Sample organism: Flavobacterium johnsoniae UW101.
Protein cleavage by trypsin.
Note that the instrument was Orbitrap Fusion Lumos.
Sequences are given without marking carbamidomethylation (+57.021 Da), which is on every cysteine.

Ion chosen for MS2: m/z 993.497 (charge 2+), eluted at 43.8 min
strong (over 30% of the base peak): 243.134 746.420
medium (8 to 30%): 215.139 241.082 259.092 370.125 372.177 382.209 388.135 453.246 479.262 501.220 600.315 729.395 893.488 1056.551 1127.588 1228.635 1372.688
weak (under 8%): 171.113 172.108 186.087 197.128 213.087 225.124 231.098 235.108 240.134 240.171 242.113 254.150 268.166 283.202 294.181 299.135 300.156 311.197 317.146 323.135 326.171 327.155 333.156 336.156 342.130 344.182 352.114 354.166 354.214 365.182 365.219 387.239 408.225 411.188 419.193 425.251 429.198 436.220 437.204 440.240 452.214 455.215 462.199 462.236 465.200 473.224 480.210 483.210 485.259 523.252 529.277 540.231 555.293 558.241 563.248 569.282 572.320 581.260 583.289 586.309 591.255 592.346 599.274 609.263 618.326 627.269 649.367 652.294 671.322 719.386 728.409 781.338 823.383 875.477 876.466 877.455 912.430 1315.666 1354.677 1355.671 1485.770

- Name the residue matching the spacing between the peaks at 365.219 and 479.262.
  They sit 114.043 apart, and that matches asparagine (N) (residue mass 114.043).

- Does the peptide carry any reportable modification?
  Modifications to report: none.

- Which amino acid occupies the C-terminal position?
  The residue is lysine (K).

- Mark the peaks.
  - 171.113: internal LG
- 186.087: internal NA
- 215.139: a2
- 225.124: b2-H2O
- 231.098: internal EE-CO
- 235.108: internal AY
- 241.082: internal EE-H2O
- 243.134: b2
- 259.092: internal EE
- 268.166: internal PGL
- 294.181: y2
- 300.156: internal ELG
- 317.146: internal GSTA
- 333.156: internal NAF
- 336.156: internal TAY
- 344.182: a3
- 354.166: b3-H2O
- 365.219: y3
- 370.125: internal EEE-H2O
- 372.177: b3
- 382.209: internal PGLN
- 388.135: internal EEE
- 429.198: internal EELG
- 453.246: internal PGLNA
- 462.236: y4-NH3
- 473.224: a4
- 479.262: y4
- 483.210: b4-H2O
- 501.220: b4
- 592.346: y5
- 600.315: internal PGLNAF
- 649.367: y6
- 671.322: b6
- 729.395: y7-NH3
- 746.420: y7
- 876.466: y8-NH3
- 893.488: y8
- 912.430: b9-H2O
- 1056.551: y9
- 1127.588: y10
- 1228.635: y11
- 1315.666: y12
- 1354.677: y13-H2O
- 1355.671: y13-NH3
- 1372.688: y13
- 1485.770: y14

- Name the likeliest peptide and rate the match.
  IEEELGSTAYFPGLNAFK
Confidence in the match: 0.99
Competing matches: none found